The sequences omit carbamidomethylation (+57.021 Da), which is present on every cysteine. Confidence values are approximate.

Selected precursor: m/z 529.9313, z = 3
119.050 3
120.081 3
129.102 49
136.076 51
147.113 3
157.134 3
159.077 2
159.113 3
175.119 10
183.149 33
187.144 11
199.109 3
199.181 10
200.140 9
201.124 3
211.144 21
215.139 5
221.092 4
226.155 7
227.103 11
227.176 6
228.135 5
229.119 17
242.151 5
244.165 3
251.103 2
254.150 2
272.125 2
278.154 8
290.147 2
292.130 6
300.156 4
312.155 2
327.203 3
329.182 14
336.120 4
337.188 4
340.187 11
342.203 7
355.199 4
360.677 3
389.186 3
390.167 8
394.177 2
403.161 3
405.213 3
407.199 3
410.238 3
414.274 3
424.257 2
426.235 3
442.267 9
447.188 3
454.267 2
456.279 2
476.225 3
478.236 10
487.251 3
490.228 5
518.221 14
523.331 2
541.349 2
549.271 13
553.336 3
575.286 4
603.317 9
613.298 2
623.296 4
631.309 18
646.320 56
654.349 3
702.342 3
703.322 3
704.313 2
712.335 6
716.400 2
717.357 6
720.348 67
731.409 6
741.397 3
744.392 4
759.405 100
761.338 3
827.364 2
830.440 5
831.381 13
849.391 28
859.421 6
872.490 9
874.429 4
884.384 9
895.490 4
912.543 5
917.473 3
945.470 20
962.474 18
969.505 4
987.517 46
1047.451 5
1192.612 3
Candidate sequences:
1. TINLVYGDYAAEMK | confident, 99%
Monoisotopic mass: 1586.7650 Da
Precursor mass error: +4.4 ppm
Matched intensity: 24%
Cleavages seen: 12 of 13
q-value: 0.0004
Protein match: Dipeptidyl peptidase 3 (SMACR_04358, A0A8S9A2N1)
Neutral mass: 1586.772 Da
Annotated peaks:
129.10 → y1-H2O
136.08 → Y immonium
147.11 → y1
187.14 → a2
215.14 → b2
278.15 → y2
312.16 → b3-NH3
329.18 → b3
389.19 → y3-H2O
390.17 → y3-NH3
407.20 → y3
414.27 → a4
424.26 → b4-H2O
442.27 → b4
478.24 → y4
549.27 → y5
712.34 → y6
744.39 → b7-NH3
827.36 → y7
859.42 → b8-NH3
884.38 → y8
1047.45 → y9

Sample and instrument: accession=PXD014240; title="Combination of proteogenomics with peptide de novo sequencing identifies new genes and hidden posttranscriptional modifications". In terms of species, the sample is from Sordaria macrospora. Conditions of this sample: strain: R19027 (wild type); genotype: wild type; genome: PRJNA391581; material: mycelium; time: 7 days; medium: BMM liquid medium; method: trypsin digestion, pH 8. Enzymatic digestion was performed using trypsin.